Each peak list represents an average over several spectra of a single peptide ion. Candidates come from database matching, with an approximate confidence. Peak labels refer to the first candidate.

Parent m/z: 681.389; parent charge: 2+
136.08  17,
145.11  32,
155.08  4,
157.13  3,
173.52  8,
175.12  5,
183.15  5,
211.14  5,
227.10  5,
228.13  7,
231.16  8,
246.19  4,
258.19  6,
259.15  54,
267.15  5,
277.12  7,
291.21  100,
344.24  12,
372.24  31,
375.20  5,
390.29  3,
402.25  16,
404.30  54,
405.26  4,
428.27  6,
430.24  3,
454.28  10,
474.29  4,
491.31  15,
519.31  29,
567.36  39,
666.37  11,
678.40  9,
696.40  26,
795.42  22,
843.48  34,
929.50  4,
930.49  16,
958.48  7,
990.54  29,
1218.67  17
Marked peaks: {"291.21": "y1", "404.30": "y2", "567.36": "y3", "696.40": "y4", "843.48": "y5", "990.54": "y6", "259.15": "b1", "372.24": "b2", "519.31": "b3", "666.37": "b4", "795.42": "b5", "958.48": "b6", "678.40": "y4-H2O", "231.16": "a1", "344.24": "a2", "491.31": "a3", "930.49": "a6", "277.12": "int. FE", "136.08": "imm Y", "145.11": "whole tag"}
Matches:
- [iTRAQ4plex]-NIFFEYIK[iTRAQ4plex] 99%
Modifications: an iTRAQ 4-plex tag on the N-terminus and an iTRAQ 4-plex tag on K8 | Elemental formula: C62[13C]6H100N12[15N]2O15 | Monoisotopic mass: 1360.7635 Da | Intensity explained: 81% | Bond coverage: 7 of 7

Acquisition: Species sampled: Plasmodium falciparum. Fragmentation technique: HCD.